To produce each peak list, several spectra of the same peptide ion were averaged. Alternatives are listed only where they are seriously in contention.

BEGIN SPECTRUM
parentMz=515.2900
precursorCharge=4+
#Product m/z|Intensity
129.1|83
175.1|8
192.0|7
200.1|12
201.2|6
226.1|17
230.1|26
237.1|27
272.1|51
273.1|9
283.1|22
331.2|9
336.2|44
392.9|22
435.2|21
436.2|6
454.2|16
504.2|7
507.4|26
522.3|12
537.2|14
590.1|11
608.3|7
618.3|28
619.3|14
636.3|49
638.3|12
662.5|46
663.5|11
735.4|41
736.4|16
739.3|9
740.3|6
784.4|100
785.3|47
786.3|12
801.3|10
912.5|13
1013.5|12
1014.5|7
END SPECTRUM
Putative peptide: VVHVSNVFYTKPQVELAK, confident, 99%
Formula: C96H152N24O26; Monoisotopic mass: 2057.1310 Da; Cleavages seen: 9 of 17
Fragment assignments: y7 (784.4); y1-H2O (129.1); b6 (636.3); y7 13C (785.3); y11^2 (662.5); b3 (336.2); b7 (735.4); b6-H2O (618.3); y9^2 (507.4); y7^2 or y10^3 (392.9); b4 (435.2); b7 13C (736.4); y8 (912.5); b17^3 or b11^2 (638.3); y2-H2O (200.1); b5 (522.3); y9 (1013.5); y3 (331.2); b5-H2O (504.2); y9 13C (1014.5); a6 (608.3); b4 13C (436.2)

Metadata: The sample is from Zea mays. These are HCD spectra. Expect fragment mass errors of up to 0.5 m/z.